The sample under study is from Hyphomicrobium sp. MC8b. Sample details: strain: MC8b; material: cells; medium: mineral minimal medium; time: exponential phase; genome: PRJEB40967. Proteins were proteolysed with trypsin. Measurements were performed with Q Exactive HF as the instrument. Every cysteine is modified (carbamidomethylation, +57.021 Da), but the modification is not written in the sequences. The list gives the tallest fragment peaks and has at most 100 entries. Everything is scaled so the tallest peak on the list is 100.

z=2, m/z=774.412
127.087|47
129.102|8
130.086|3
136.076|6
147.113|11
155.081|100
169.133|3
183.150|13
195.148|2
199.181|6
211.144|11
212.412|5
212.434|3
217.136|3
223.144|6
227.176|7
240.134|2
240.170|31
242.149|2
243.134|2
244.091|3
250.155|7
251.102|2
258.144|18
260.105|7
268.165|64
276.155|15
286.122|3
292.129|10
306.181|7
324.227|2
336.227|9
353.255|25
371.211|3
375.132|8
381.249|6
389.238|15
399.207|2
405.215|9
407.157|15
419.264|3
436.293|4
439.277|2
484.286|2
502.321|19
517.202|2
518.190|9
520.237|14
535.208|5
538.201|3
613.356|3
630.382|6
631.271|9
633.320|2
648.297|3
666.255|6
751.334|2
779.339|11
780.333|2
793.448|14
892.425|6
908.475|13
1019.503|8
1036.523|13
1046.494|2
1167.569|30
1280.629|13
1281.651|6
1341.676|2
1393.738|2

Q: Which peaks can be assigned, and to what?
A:
* 127.087 = a2
* 129.102 = y1-H2O
* 130.086 = y1-NH3
* 136.076 = imm. Y
* 147.113 = y1
* 155.081 = b2
* 183.150 = int(PL-CO)
* 199.181 = int(LL-CO)
* 211.144 = int(PL)
* 227.176 = int(LL)
* 240.170 = a3
* 242.149 = int(QL)
* 243.134 = int(LE)
* 244.091 = int(QD)
* 250.155 = b3-H2O
* 258.144 = y2-H2O
* 260.105 = int(MQ)
* 268.165 = b3
* 276.155 = y2
* 292.129 = int(YQ)
* 324.227 = int(PLL)
* 353.255 = a4
* 375.132 = int(MQD)
* 381.249 = b4
* 389.238 = y3
* 405.215 = int(YQL)
* 407.157 = int(QDY)
* 502.321 = y4
* 520.237 = int(DYQL)
* 613.356 = y5-NH3
* 630.382 = y5
* 793.448 = y6
* 908.475 = y7
* 1019.503 = y8-NH3
* 1036.523 = y8
* 1046.494 = b9
* 1167.569 = y9
* 1393.738 = y11

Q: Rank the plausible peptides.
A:
- GPLLMQDYQLLEK, 0.99

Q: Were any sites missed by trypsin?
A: No, none.

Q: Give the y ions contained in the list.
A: y1, y2, y3, y4, y5, y6, y7, y8, y9 and y11.